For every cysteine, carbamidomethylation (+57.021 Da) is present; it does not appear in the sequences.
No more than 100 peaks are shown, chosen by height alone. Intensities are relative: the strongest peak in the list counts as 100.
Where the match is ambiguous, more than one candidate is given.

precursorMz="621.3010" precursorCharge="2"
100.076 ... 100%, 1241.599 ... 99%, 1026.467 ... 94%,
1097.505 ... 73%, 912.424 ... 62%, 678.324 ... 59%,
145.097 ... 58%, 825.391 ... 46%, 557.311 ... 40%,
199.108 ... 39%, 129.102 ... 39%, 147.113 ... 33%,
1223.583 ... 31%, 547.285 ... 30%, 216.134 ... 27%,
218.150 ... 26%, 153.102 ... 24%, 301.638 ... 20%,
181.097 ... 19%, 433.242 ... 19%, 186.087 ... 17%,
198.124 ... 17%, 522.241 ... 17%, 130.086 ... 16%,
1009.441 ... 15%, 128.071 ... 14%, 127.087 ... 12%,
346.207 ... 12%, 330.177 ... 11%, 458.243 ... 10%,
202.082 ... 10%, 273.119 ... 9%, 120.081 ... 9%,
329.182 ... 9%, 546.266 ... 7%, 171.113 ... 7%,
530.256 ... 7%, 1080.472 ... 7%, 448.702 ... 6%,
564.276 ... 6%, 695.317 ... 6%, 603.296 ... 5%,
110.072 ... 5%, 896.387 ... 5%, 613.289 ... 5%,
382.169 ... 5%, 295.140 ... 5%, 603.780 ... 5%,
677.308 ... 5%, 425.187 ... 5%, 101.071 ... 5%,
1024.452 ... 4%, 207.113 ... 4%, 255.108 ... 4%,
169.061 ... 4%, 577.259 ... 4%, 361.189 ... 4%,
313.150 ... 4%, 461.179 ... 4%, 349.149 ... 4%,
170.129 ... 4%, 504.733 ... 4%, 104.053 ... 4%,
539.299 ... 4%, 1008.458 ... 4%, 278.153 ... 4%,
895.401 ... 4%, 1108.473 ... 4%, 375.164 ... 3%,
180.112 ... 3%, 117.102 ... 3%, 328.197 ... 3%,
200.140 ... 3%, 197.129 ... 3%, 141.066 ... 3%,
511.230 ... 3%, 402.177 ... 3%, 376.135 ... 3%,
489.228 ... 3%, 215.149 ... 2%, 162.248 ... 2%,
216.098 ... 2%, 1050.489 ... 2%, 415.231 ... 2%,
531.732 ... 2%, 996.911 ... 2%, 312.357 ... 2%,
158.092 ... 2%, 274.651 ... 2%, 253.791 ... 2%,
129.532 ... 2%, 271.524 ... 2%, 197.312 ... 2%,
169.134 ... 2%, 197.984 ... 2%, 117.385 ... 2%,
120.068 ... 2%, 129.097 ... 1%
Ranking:
* KANSFM(ox)NSQAK - 0.90
PTMs: oxidation on M6
Chemical formula: C51H84N16O18S
Theoretical neutral mass: 1240.5870 Da
Precursor mass error: +0.3 ppm
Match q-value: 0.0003
Observed mass: 1240.587 Da
Order not shown by the fragments: K1-A2, N3-M6
Annotated peaks: 1241.599 prec; 129.102 y1-H2O; 147.113 y1; 547.285 y5; 218.150 y2; 433.242 y4; 130.086 y1-NH3; 346.207 y3; 120.081 F immonium; 329.182 y3-NH3; 530.256 y5-NH3; 448.702 b8²⁺; 695.317 b6; 896.387 b8; 677.308 b6-H2O; 101.071 Q immonium; 1024.452 b9; 104.053 M immonium; 328.197 y3-H2O; 200.140 b2; 415.231 y4-H2O

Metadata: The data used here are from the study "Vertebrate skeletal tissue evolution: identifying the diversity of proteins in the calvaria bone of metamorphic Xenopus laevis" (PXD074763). Organism of origin: Xenopus laevis. Experimental condition: material: calvaria bone (frontoparietal); time: stage NF60 (metamorphic tadpole). Digestion protease: trypsin. Measured on Q Exactive HF-X. Fragments with a clear isotope pattern were recalculated as singly charged ions.